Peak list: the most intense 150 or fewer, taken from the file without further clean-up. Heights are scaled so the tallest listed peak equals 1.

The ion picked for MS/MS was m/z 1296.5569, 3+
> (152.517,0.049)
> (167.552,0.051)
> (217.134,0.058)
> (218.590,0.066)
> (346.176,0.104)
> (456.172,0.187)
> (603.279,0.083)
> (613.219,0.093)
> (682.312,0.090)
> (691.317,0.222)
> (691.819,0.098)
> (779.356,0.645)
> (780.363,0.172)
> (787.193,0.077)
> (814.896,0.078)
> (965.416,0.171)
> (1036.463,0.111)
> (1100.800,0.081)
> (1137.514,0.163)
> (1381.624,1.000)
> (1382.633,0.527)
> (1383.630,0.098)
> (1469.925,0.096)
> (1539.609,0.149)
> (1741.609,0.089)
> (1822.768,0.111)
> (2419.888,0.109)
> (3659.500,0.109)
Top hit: ATPENDPNYFM(ox)NEPTFYTSDGVPFTAADPDYQEK 0.60; alternatively anything else 0.40
Precursor neutral mass: 3886.649 Da
Interpreted peaks: 682.312 -> y5, 779.356 -> y6, 965.416 -> y8, 1036.463 -> y9, 1137.514 -> y10, 1381.624 -> y12, 691.317 -> y12++, 1539.609 -> b13, 346.176 -> PTF internal, 456.172 -> PEND internal, 603.279 -> PFTAAD internal, 691.819 -> y12++ M+1, 780.363 -> y6 M+1, 1382.633 -> y12 M+1, 1383.630 -> y12 M+2

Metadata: Material from Homo sapiens was analysed. Sample details: strain: HEK293T; material: cells (anti-FLAG pull-down from lysate); treatment: bait PAIP1-FLAG canonical (full-length). Protein digestion was performed with trypsin. Fragmentation: HCD; instrument: Q Exactive HF.